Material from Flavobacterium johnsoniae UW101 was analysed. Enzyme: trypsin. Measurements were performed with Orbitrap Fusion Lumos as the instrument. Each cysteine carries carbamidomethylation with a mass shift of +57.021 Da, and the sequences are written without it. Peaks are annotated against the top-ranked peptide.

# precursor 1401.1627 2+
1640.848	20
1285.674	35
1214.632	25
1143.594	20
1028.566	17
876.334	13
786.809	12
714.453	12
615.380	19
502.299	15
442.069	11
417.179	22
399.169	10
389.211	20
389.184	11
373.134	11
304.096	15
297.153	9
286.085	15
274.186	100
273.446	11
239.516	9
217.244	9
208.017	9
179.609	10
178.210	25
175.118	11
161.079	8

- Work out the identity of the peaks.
  175.12,y1
274.19,y2
389.21,y3
502.30,y4
615.38,y5
714.45,y6
1028.57,y9
1143.59,y10
1214.63,y11
1285.67,y12
1640.85,y15
304.10,b2
417.18,b3
876.33,b7
286.09,b2-H2O
399.17,b3-H2O
389.18,a3
373.13,QED internal

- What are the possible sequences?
    (+42.01)-M(+15.99)NLSQEDWVNQLAADENAVILDVR (0.99)

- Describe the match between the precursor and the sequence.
  The calculated m/z comes out at 1401.1742, for an error of -8.2 ppm.